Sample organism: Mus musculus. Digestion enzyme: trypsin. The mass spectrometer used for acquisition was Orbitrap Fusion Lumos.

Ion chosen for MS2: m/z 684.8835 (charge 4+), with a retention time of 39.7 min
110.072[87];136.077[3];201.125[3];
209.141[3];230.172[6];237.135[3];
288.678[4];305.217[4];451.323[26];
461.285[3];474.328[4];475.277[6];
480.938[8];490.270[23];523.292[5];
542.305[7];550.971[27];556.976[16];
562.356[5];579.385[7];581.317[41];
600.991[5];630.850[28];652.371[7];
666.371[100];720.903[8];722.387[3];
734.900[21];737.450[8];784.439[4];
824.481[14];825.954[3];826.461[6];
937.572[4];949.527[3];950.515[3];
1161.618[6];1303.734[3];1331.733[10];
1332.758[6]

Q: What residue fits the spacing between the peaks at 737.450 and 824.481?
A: gap=87.031; residue=serine (S); residue mass=87.032

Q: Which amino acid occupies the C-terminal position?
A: K (lysine).

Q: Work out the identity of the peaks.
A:
H immonium 110.072
Y immonium 136.077
VT internal 201.125
HV-CO internal 209.141
HV internal 237.135
b2²⁺ 288.678
tag ion 305.217
y1 451.323
b5²⁺ 475.277
b10³⁺ 490.270
b11³⁺ 523.292
b12³⁺ 556.976
y2-NH3 562.356
y2 579.385
b7²⁺ 581.317
b8²⁺ 630.850
b9²⁺ 666.371
b3-NH3 722.387
b10²⁺ 734.900
y4 737.450
b11²⁺ 784.439
y5 824.481
b12-H2O²⁺ 825.954
b12-H2O²⁺+i 826.461
y6 937.572
b7 1161.618
a9 1303.734
b9 1331.733

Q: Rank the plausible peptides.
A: [TMTpro]-RDYPLPDVAHVTMLSASQK[TMTpro] (confident, 99%)

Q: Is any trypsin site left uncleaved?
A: 1 left uncut: after R1.

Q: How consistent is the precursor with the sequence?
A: That is an error of +4.5 ppm, since the calculated m/z is 684.8804.

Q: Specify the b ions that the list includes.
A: b2, b5, b7, b8, b9, b10, b11 and b12.

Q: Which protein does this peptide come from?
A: Cytochrome c oxidase subunit 4 isoform 1, mitochondrial (Cox4i1, P19783), residues 42 to 60.